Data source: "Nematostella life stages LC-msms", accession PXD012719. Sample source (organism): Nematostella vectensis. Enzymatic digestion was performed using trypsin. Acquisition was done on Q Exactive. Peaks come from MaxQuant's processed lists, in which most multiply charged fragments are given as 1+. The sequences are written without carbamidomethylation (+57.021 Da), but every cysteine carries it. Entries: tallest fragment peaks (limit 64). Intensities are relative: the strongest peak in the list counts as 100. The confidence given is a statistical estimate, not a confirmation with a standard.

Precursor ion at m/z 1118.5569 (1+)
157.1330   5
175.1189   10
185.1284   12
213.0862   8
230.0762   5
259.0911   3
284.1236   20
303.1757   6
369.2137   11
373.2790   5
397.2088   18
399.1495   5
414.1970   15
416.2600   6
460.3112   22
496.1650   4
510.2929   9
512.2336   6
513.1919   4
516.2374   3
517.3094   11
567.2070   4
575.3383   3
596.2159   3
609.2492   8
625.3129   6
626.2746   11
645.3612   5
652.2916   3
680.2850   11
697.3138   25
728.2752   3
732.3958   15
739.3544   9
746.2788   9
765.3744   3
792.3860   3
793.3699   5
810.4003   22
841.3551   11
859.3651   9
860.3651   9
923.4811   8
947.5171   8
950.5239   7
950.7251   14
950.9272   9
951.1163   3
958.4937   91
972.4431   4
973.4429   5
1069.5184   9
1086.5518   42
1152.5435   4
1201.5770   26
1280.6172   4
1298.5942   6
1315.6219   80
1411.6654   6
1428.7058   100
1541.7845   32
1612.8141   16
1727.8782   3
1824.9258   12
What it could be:
- GDEELDSLIK [90%]
PTMs: none | Error: -0.6 ppm | Matched intensity: 9% | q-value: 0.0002 | Organism: Nematostella vectensis | Measured neutral mass: 1117.550 Da
Labelled peaks: y3 = 373.2790 | y4 = 460.3112 | y5 = 575.3383 | b7-18 = 728.2752 | b7 = 746.2788 | b8-18 = 841.3551 | b8 = 859.3651 | b8 M+1 = 860.3651 | b9 = 972.4431 | b9 M+1 = 973.4429